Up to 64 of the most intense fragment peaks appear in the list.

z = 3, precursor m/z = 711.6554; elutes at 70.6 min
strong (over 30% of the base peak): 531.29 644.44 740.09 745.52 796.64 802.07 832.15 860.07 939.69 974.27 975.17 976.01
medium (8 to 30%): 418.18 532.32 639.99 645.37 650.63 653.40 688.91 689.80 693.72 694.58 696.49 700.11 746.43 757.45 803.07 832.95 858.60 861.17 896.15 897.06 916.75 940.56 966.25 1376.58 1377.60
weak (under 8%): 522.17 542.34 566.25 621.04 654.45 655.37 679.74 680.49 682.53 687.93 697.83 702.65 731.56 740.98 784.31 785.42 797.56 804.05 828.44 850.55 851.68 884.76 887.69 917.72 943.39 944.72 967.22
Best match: M[Oxidation]TWEGYNYEDAILINER - 0.95
Precursor error: -3.6 ppm | Explained intensity: 35% | Backbone bonds with an ion: 7 of 16 | Source protein: DNA-directed RNA polymerase subunit beta (rpoB, Q18CF1) | Protein positions: 777-793 | Measured neutral mass: 2131.944 Da | Termini: one end was not made by the enzyme | Order not shown by the fragments: M1-G5, N7-D10, N15-R17
Fragment assignments: y_3 418.18, b_8-H2O 2+ 522.17, y_4 531.29, y_4 13C 532.32, b_5 621.04, y_5 644.44, y_5 13C 645.37, b_10 2+ 653.40, b_11-H2O 2+ 679.74, b_11 2+ 688.91, b_12 2+ 745.52, y_6 757.45, b_6 784.31, b_13 2+ 802.07, y_7 828.44, b_14 2+ 858.60, b_11 1376.58, b_11 13C 1377.60

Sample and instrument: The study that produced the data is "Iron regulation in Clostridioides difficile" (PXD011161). Sample: Clostridioides difficile 050-P50-2011. Recorded for this sample: material: cells (cytoplasmic proteome); genotype: wild type; treatment: high iron; dose: 15 µM iron; time: exponential growth phase; medium: Clostridium difficile minimal medium (CDMM). Enzyme used for proteolysis: trypsin. Fragmentation by CID; spectra measured on LTQ Orbitrap Elite. Low-resolution MS/MS; allow 0.5 m/z on fragment masses.